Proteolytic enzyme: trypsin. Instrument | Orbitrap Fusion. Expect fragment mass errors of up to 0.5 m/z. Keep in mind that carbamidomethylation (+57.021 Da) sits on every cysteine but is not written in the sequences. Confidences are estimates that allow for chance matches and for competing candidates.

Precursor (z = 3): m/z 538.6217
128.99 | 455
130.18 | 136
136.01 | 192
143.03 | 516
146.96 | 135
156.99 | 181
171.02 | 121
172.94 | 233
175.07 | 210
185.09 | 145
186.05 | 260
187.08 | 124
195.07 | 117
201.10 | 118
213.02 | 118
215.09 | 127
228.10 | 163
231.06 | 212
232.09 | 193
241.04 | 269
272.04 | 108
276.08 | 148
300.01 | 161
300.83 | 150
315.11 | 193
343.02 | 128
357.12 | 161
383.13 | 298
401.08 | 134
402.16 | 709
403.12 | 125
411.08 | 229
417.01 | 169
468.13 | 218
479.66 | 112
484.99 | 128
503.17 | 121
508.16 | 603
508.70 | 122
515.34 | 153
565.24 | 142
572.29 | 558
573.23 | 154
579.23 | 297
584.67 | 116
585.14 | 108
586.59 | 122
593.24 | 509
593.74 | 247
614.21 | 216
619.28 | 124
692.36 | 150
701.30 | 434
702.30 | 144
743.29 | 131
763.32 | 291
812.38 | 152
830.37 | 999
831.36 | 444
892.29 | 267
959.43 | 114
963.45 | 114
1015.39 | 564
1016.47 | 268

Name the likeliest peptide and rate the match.
1) EEGIGIGKEEGIGIGR	almost certain, 99%

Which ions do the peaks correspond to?
175.07 (y(1)), 215.09 (y(2)-NH3 or b(4)²⁺), 231.06 (a(2)), 232.09 (y(2)), 241.04 (b(2)-H2O), 402.16 (y(4)), 403.12 (y(4) iso1), 468.13 (b(5)-H2O), 479.66 (y(9)²⁺), 508.16 (y(10)²⁺), 515.34 (y(5)), 565.24 (y(11)²⁺), 572.29 (y(6)), 573.23 (y(6) iso1), 593.24 (y(12)²⁺), 701.30 (y(7)), 702.30 (y(7) iso1), 830.37 (y(8)), 831.36 (y(8) iso1), 1015.39 (y(10)), 1016.47 (y(10) iso1)